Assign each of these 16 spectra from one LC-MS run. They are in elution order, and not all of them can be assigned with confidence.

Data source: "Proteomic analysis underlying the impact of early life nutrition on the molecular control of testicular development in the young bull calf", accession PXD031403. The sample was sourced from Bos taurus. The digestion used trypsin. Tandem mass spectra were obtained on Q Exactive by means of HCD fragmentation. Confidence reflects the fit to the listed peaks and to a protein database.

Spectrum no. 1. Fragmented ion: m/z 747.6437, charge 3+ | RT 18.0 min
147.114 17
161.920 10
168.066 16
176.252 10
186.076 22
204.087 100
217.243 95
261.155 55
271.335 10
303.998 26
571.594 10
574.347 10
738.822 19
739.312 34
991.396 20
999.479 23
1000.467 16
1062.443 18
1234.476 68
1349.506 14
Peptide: none found
Precursor neutral mass: 2239.909 Da

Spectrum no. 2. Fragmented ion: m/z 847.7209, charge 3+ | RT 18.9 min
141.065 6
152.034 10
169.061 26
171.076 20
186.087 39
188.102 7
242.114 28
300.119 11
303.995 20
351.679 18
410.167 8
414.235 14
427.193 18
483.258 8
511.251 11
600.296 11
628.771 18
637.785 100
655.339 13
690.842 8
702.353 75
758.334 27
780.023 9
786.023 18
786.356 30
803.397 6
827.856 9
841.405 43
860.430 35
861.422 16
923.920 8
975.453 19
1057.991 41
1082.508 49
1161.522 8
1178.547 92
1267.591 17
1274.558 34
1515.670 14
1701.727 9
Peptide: not identified
Precursor neutral mass: 2540.141 Da

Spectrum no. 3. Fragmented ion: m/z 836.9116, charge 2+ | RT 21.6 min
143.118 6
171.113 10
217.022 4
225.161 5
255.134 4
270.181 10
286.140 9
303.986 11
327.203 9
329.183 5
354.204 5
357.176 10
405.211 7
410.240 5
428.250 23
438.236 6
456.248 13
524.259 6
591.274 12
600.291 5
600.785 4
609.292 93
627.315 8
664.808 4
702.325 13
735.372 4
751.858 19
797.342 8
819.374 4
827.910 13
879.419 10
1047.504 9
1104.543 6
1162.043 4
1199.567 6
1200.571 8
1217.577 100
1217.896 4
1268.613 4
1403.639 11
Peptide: unknown
Precursor neutral mass: 1671.809 Da

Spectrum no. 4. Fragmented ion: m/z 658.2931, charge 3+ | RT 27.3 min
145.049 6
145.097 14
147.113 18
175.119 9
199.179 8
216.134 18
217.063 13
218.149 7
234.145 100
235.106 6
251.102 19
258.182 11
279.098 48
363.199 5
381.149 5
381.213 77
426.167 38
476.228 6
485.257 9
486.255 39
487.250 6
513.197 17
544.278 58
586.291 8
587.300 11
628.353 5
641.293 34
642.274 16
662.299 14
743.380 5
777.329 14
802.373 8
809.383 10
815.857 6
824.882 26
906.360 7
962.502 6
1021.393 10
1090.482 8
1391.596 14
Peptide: no confident match
Precursor neutral mass: 1971.857 Da

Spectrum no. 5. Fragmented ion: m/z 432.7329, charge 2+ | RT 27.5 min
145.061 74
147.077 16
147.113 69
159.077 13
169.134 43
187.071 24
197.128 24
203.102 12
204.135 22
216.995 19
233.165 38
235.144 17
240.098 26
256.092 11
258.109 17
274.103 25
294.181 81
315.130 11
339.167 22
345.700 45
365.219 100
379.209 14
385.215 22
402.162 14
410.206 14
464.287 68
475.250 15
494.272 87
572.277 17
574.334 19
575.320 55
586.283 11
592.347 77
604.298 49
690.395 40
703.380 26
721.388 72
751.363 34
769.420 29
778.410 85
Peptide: FLNASANK
Confidence in the match: low
Alternative assignments: SSPVYVGR [very low]
Precursor neutral mass: 863.451 Da
Peak assignments under the best match:
ion	m/z
y(1)	147.113
a(2)	233.165
y(6)-H2O	586.283
b(6)	604.298
Probable second peptide in the scan: SGEQVAFK, charge 2, m/z 433.22; its peaks: b(2) 145.061, b(3) 274.103, y(2) 294.181, y(3) 365.219, b(4) 402.162, y(4) 464.287, y(5) 592.347, y(6) 721.388, y(7) 778.410

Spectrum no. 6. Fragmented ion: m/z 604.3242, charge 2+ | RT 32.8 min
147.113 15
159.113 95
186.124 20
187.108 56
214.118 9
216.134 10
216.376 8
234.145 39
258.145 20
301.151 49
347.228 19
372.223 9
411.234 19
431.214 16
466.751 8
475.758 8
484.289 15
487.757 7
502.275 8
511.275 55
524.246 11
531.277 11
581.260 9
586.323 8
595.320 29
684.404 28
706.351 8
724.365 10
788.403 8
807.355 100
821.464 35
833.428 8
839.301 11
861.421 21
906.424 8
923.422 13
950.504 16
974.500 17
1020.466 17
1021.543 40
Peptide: none found
Precursor neutral mass: 1206.634 Da
Some peaks fit a peptide that may have been co-isolated: SVNVPESSEMK, charge 2, m/z 603.79; its peaks: y(1) 147.113, b(2) 187.108, b(3) 301.151, y(5) 581.260, y(7) 807.355, y(8) 906.424, y(9) 1020.466

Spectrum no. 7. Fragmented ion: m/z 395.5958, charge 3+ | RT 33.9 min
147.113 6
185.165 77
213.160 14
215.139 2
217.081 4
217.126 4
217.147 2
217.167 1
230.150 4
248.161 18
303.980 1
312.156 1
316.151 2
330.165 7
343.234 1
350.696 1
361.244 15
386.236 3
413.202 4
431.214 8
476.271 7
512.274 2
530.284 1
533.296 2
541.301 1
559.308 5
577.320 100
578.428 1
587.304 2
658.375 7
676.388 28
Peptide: no confident match
Precursor neutral mass: 1183.766 Da

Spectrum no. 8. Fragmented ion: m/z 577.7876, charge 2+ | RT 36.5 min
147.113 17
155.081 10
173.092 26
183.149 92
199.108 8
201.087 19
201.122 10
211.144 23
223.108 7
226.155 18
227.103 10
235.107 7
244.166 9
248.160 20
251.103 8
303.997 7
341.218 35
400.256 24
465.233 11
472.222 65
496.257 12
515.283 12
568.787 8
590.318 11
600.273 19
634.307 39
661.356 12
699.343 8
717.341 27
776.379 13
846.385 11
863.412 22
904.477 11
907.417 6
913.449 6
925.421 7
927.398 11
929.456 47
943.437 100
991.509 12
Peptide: LTEFVADMTK
Confidence in the match: very low
Alternative assignments: PGEPNMQGVPK with an M+1 precursor [very low]
Precursor neutral mass: 1153.561 Da
Peak assignments under the best match:
ion	m/z
y(1)	147.113
y(2)	248.160
parent-H2O++	568.787
b(5)	590.318
b(6)	661.356
b(7)	776.379
b(8)	907.417

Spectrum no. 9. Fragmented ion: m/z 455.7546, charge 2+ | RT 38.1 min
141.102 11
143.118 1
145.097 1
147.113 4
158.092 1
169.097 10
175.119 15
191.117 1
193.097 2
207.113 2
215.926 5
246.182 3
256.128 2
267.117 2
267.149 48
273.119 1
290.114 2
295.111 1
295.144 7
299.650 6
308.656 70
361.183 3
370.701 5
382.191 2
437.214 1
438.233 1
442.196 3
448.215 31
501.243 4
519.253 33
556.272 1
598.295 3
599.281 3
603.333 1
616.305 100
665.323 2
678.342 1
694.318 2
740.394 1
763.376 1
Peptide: unknown
Precursor neutral mass: 909.495 Da
Some peaks fit a peptide that may have been co-isolated: FFPASADR, charge 2, m/z 455.72; its peaks: y(1) 175.119, b(2) 295.144, y(3) 361.183, y(4) 448.215, y(5) 519.253, y(6) 616.305, y(7) 763.376

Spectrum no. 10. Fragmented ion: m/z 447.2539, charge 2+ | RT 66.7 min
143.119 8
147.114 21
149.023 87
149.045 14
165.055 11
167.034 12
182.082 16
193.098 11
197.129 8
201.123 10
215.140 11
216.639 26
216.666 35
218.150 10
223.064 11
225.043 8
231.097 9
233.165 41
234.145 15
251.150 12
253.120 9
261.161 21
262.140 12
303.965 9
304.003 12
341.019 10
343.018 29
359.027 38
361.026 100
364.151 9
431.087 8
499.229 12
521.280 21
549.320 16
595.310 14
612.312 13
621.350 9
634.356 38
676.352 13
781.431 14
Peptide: unknown
Precursor neutral mass: 892.493 Da

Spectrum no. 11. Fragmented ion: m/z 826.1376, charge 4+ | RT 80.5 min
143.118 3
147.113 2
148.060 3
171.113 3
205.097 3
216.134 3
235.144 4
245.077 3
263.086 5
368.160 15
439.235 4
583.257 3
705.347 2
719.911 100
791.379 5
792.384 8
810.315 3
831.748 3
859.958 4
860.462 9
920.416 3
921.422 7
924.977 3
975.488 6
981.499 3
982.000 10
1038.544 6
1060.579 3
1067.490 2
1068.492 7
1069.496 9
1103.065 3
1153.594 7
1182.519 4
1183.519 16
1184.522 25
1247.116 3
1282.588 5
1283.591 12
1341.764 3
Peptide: none found
Precursor neutral mass: 3300.521 Da
Some peaks fit a peptide that may have been co-isolated: FGYVDFESAEDLEK, charge 2, m/z 824.87; its peaks: y(1) 147.113, b(2) 205.097, b(3) 368.160, y(7) 791.379, y(8) 920.416, y(9) 1067.490, y(10) 1182.519

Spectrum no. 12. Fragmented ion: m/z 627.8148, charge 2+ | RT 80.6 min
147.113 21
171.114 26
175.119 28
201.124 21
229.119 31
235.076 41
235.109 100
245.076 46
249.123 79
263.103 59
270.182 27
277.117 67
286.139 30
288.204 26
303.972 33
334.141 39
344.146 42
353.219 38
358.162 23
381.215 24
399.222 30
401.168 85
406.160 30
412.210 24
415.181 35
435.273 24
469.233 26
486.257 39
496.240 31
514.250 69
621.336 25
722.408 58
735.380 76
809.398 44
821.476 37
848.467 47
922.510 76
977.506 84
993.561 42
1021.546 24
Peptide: unknown
Precursor neutral mass: 1253.615 Da
Some peaks fit a peptide that may have been co-isolated: FEELNADLFR, charge 2, m/z 627.31; its peaks: y(1) 175.119, b(2) 277.117, b(3) 406.160, y(3) 435.273, y(5) 621.336, y(6) 735.380, y(7) 848.467, y(8) 977.506

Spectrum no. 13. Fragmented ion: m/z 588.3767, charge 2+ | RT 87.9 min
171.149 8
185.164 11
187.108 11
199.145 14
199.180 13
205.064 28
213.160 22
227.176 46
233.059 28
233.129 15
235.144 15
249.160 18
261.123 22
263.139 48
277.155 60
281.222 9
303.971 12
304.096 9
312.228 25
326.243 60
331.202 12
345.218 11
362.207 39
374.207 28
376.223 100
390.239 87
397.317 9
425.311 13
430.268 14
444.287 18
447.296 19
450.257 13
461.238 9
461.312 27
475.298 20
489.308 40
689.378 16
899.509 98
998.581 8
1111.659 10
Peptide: unknown
Precursor neutral mass: 1174.739 Da

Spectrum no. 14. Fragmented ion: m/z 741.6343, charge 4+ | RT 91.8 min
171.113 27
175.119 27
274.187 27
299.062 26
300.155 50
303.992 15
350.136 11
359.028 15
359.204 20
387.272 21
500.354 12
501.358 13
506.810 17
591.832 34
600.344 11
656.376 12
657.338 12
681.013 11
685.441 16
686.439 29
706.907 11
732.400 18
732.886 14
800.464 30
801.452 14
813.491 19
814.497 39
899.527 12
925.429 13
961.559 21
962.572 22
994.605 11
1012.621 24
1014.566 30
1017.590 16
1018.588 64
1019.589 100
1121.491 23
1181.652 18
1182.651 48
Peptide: no reliable match
Precursor neutral mass: 2962.508 Da
Some peaks fit a peptide that may have been co-isolated: LGEYGFQNALIVR, charge 2, m/z 740.40; its peaks: b(2) 171.113, y(1) 175.119, y(2) 274.187, b(3) 300.155, y(3) 387.272, y(4) 500.354, y(7) 813.491, y(9) 1017.590

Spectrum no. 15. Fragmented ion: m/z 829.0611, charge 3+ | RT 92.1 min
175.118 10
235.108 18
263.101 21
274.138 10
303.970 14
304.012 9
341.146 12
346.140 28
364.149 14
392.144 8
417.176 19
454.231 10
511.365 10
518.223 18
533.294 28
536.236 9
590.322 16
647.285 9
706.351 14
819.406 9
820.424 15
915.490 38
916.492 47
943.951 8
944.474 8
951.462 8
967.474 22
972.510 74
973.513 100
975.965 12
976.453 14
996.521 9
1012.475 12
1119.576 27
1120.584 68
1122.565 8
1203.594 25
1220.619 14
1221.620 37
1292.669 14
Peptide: unidentified
Precursor neutral mass: 2484.161 Da
Some peaks fit a peptide that may have been co-isolated: DFTATFGPLDSLNTR, charge 2, m/z 827.91; its peaks: y(1) 175.118, b(2) 263.101, b(3) 364.149, b(5) 536.236, y(5) 590.322, y(8) 915.490, y(9) 972.510, y(10) 1119.576, y(11) 1220.619

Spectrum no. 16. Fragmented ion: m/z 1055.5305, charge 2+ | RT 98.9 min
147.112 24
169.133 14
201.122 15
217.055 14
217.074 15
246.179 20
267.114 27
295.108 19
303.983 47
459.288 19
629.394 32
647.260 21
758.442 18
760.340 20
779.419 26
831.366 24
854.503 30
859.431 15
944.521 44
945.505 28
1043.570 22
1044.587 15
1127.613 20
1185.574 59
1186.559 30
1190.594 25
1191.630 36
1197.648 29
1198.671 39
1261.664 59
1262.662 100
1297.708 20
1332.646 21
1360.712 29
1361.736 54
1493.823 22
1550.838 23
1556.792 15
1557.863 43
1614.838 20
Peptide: no reliable match
Precursor neutral mass: 2109.046 Da